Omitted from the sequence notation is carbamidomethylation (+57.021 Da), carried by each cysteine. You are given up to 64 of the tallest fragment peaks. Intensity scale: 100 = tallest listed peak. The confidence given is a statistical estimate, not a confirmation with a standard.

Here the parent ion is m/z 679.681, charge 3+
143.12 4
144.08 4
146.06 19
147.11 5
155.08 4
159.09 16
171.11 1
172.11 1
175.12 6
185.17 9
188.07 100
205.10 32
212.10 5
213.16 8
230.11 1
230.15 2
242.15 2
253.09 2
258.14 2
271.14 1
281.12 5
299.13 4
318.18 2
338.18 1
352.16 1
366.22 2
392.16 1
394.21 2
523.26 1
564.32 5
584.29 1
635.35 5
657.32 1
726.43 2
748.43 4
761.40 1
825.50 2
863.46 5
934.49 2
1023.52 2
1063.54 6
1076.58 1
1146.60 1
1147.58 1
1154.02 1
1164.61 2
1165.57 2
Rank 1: LVVDHALDAETKEPGGSIW - 0.99
PTMs: none
Elemental formula: C91H141N23O30
Calculated monoisotopic mass: 2036.0215 Da
Bond coverage: 9 of 18
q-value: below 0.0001
Observed mass: 2036.021 Da
Residues the ladder does not order: L1-V2, V3-H5, T11-S17
Peak labels:
m/z 205.10: y1
m/z 318.18: y2
m/z 213.16: b2
m/z 564.32: b5
m/z 635.35: b6
m/z 748.43: b7
m/z 863.46: b8
m/z 934.49: b9
m/z 1063.54: b10
m/z 185.17: a2
m/z 212.10: PGG internal
m/z 258.14: GSI internal
m/z 299.13: PGGS internal
m/z 352.16: VDH internal
m/z 159.09: imm W

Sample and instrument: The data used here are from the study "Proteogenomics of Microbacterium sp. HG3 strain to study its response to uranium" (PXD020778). Sampled organism(s): Microbacterium sp. The sample: strain: HG3. Enzyme: trypsin. The mass spectrometer used for acquisition was Q Exactive HF.